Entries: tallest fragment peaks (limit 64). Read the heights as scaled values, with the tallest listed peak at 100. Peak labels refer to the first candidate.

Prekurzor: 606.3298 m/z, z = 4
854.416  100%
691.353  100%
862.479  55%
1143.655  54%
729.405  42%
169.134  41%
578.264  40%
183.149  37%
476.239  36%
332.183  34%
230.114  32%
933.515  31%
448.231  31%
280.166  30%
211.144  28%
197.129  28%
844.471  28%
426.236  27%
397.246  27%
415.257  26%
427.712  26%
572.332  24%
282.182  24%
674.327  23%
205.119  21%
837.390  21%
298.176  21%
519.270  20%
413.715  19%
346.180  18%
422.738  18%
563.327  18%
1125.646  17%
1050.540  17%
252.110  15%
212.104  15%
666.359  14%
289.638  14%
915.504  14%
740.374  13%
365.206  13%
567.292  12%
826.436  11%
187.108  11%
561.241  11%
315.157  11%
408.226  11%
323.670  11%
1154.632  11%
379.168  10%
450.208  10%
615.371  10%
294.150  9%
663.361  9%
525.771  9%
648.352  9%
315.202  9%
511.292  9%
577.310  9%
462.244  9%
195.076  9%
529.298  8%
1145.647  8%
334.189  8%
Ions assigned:
205.119	y2 +SV
415.257	y4 +PI
529.298	y5 +N
666.359	y6 +H
862.479	y8 +PV
933.515	y9 +A
1143.655	y11 +PL
572.332	y11++
1154.632	y21++
212.104	b2 +NP
450.208	b4 +TH
578.264	b5 +Q
289.638	b5++
691.353	b6 +I
346.180	b6++
854.416	b7 +Y
427.712	b7++
476.239	b8++ +P
1050.540	b9 +V
525.771	b9++
187.108	y2-H2O
397.246	y4-H2O
511.292	y5-H2O
648.352	y6-H2O
844.471	y8-H2O
422.738	y8-H2O++
915.504	y9-H2O
1125.646	y11-H2O
563.327	y11-H2O++
195.076	b2-NH3
561.241	b5-NH3
674.327	b6-NH3
837.390	b7-NH3
567.292	b10-H2O++
663.361	a6
169.134	int. PV-CO
183.149	int. PL-CO
197.129	int. PV
211.144	int. PL
230.114	int. TQ
252.110	int. HN
280.166	int. PVT-H2O
282.182	int. PLA
298.176	int. PVT
334.189	int. PVH
426.236	int. PVTQ
448.231	int. PVHN
462.244	int. HNPI
577.310	int. PTHQI
740.374	int. PTHQIY
Top candidate: NPTHQIYPVTQPLAPVHNPISV (secure)
Modified residues: none
Calculated mass: 2421.2805 Da
Intensity explained: 85%
Source protein: Beta-casein (CSN2, P05814)
Species: Homo sapiens
Precursor neutral mass: 2421.290 Da

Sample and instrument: The sample material stems from Homo sapiens. The sample: material: breast milk. Frag. method: HCD.